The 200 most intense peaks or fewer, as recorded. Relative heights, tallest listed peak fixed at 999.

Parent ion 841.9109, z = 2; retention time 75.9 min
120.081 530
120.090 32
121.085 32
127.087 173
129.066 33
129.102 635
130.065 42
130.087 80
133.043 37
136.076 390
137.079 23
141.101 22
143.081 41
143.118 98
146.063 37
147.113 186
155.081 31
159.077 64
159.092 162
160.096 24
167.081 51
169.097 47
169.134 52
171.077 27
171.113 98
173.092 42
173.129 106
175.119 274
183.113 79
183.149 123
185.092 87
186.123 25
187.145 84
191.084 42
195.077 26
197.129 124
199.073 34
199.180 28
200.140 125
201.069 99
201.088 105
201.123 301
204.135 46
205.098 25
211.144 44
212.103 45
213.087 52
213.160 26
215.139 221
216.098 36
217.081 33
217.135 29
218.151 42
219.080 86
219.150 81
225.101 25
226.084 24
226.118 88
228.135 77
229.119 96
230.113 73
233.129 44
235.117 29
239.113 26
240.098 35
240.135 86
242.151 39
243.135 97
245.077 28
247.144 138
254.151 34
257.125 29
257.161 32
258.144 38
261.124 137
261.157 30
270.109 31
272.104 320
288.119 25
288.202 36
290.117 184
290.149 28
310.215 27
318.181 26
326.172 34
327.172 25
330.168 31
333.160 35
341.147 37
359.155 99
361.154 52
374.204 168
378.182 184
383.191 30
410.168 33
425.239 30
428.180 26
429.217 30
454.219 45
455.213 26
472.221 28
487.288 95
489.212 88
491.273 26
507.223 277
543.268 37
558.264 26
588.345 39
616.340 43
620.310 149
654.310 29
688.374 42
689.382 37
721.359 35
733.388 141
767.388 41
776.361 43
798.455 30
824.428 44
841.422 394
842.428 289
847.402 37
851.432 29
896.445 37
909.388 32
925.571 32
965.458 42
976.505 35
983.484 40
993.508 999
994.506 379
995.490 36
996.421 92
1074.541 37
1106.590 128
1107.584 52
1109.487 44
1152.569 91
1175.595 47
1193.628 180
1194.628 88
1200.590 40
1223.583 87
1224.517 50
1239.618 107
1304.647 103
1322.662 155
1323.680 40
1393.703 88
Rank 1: MSAAESLPYLIEC(cam)AK (confidence 0.99)
Chemical formula: C73H119N17O24S2
Intensity explained: 54%
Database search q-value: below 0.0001
Protein's organism: Dreissena polymorpha
Observed mass: 1681.807 Da
Matched peaks:
* 129.102 = y1-H2O
* 130.087 = y1-NH3
* 133.043 = Imm-C(cam)
* 136.076 = Imm-Y
* 137.079 = Imm-Y M+1
* 143.081 = internal AA
* 147.113 = y1
* 159.077 = internal SA
* 173.092 = internal AE-CO
* 183.149 = internal LP-CO
* 191.084 = a2
* 199.073 = internal ES-H2O
* 200.140 = y2-H2O
* 201.069 = b2-H2O
* 201.088 = internal AE
* 201.123 = y2-NH3
* 211.144 = internal LP
* 212.103 = internal SAA-H2O
* 215.139 = internal IE-CO
* 217.081 = internal ES
* 218.151 = y2
* 219.080 = b2
* 230.113 = internal SAA
* 233.129 = internal PY-CO
* 243.135 = internal IE
* 261.124 = internal PY
* 270.109 = internal AES-H2O
* 272.104 = b3-H2O
* 288.119 = internal AES
* 290.117 = b3
* 330.168 = internal ESL
* 333.160 = a4
* 359.155 = internal SAAE
* 361.154 = b4
* 378.182 = y3
* 487.288 = internal LPYL
* 489.212 = y4-H2O
* 507.223 = y4
* 620.310 = y5
* 733.388 = y6
* 767.388 = y14-H2O^2
* 776.361 = internal PYLIEC(cam)
* 896.445 = y7
* 993.508 = y8
* 994.506 = y8 M+1
* 1106.590 = y9
* 1107.584 = y9 M+1
* 1193.628 = y10
* 1194.628 = y10 M+1
* 1304.647 = y11-H2O
* 1322.662 = y11
* 1393.703 = y12

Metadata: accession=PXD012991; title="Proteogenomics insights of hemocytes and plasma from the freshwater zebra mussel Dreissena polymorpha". The sample is from Dreissena polymorpha. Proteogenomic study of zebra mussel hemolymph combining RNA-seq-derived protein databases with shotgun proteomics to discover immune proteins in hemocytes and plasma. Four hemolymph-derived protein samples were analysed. The peptides come from proteins digested with trypsin. Spectra were acquired on Q Exactive.